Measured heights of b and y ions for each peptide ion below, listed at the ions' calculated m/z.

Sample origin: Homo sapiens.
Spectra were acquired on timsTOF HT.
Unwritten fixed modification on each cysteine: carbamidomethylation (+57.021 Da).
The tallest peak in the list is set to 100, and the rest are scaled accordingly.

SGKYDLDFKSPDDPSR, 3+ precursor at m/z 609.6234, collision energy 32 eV
273.156, Intensität 44 b3
343.659, Intensität 69 y6(2+)
359.204, Intensität 24 y3
387.175, Intensität 27 y7(2+)
390.182, Intensität 63 b7(2+)
436.219, Intensität 45 b4
451.222, Intensität 30 y8(2+)
474.231, Intensität 24 y4
524.757, Intensität 66 y9(2+)
527.764, Intensität 20 b9(2+)
551.246, Intensität 15 b5
571.280, Intensität 45 b10(2+)
582.270, Intensität 31 y10(2+)
589.258, Intensität 26 y5
619.806, Intensität 15 b11(2+)
638.812, Intensität 21 y11(2+)
664.330, Intensität 18 b6
677.320, Intensität 35 b12(2+)
686.310, Intensität 100 y6
696.326, Intensität 21 y12(2+)
734.833, Intensität 66 b13(2+)
773.342, Intensität 28 y7
777.857, Intensität 34 y13(2+)
779.357, Intensität 21 b7
783.360, Intensität 16 b14(2+)
870.415, Intensität 28 y15(2+)
901.437, Intensität 31 y8
926.425, Intensität 7 b8
1048.506, Intensität 22 y9
1054.520, Intensität 19 b9
1141.552, Intensität 10 b10
1163.533, Intensität 26 y10
1391.644, Intensität 12 y12

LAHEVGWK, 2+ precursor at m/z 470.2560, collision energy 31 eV
322.187, Intensität 64 b3
333.192, Intensität 52 y2
390.214, Intensität 63 y3
451.230, Intensität 70 b4
489.282, Intensität 48 y4
550.298, Intensität 14 b5
607.320, Intensität 59 b6
618.325, Intensität 100 y5
755.383, Intensität 33 y6
793.399, Intensität 32 b7
826.421, Intensität 20 y7

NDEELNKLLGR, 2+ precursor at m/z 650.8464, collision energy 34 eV
359.120, Intensität 79 b3
458.309, Intensität 43 y4
488.162, Intensität 46 b4
586.404, Intensität 51 y5
601.246, Intensität 93 b5
700.446, Intensität 55 y6
813.531, Intensität 39 y7
843.384, Intensität 100 b7
942.573, Intensität 36 y8
1071.616, Intensität 62 y9

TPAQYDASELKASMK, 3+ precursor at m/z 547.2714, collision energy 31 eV
199.108, Intensität 100 b2
339.204, Intensität 59 y6(2+)
398.203, Intensität 18 b4
436.222, Intensität 36 y4
447.242, Intensität 95 y8(2+)
482.760, Intensität 69 y9(2+)
540.274, Intensität 64 y10(2+)
564.317, Intensität 45 y5
621.805, Intensität 62 y11(2+)
676.294, Intensität 22 b6
677.401, Intensität 70 y6
685.835, Intensität 26 y12(2+)
721.353, Intensität 63 y13(2+)
747.351, Intensität 21 b14(2+)
769.880, Intensität 44 y14(2+)
806.444, Intensität 30 y7
834.363, Intensität 22 b8
893.476, Intensität 23 y8
963.405, Intensität 28 b9
964.513, Intensität 34 y9
1076.490, Intensität 26 b10
1079.540, Intensität 97 y10

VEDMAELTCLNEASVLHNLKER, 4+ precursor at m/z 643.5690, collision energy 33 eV
304.162, Intensität 58 y2
455.267, Intensität 27 y7(2+)
548.317, Intensität 41 y9(2+)
583.836, Intensität 61 y10(2+)
648.357, Intensität 100 y11(2+)
659.383, Intensität 19 y5
675.265, Intensität 26 b6
705.378, Intensität 45 y12(2+)
761.920, Intensität 38 y13(2+)
788.349, Intensität 30 b7
796.442, Intensität 47 y6
841.936, Intensität 28 y14(2+)
892.460, Intensität 48 y15(2+)
909.526, Intensität 39 y7
1008.595, Intensität 68 y8
1013.523, Intensität 75 y17(2+)
1049.428, Intensität 14 b9
1166.664, Intensität 38 y10
1409.750, Intensität 57 y12

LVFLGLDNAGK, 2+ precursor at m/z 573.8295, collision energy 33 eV
360.228, Intensität 100 b3
504.241, Intensität 21 y5
530.334, Intensität 30 b5
617.325, Intensität 47 y6
674.347, Intensität 37 y7
787.431, Intensität 39 y8
934.499, Intensität 45 y9
1033.568, Intensität 24 y10